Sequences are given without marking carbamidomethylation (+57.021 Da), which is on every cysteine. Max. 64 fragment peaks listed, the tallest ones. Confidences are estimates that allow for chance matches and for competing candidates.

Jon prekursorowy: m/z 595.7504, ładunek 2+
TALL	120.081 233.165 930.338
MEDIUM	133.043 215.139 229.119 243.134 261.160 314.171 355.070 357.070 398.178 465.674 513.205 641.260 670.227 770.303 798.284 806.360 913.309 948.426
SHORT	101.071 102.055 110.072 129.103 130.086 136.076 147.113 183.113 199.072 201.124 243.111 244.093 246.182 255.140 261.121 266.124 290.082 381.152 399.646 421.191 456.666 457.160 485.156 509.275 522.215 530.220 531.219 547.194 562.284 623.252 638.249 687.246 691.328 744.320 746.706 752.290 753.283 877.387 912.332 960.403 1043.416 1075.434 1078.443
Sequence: FICEQDHQN
Assignment confidence: 0.99
Mods: only the fixed ones
Elemental formula: C49H71N15O18S
Monoisotopic mass: 1189.4822 Da
Share of listed intensity explained: 62%
Bond coverage: 7 of 8
From protein: Heat shock protein 105 kDa (HSPH1, Q92598)
Location: 656-664
Organism: Homo sapiens
Observed mass: 1189.486 Da
Residues the ladder does not order: Q8-N9
Peak annotations: 261.121 is y2 | 398.178 is y3 | 513.205 is y4 | 641.260 is y5 | 770.303 is y6 | 930.338 is y7 | 465.674 is y7++ | 1043.416 is y8 | 522.215 is y8++ | 261.160 is b2 | 421.191 is b3 | 243.111 is y2-H2O | 244.093 is y2-NH3 | 381.152 is y3-NH3 | 623.252 is y5-H2O | 752.290 is y6-H2O | 753.283 is y6-NH3 | 912.332 is y7-H2O | 913.309 is y7-NH3 | 456.666 is y7-H2O++ | 457.160 is y7-NH3++ | 233.165 is a2 | 266.124 is int. HQ | 290.082 is int. CE | 101.071 is immonium Q | 102.055 is immonium E | 110.072 is immonium H | 120.081 is immonium F | 133.043 is immonium C(cam)

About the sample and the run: Origin (species): Homo sapiens. Sample conditions: material: colorectal tissue, microdissected cells (FFPE); clinical group: adenoma. Fragmentation type: HCD.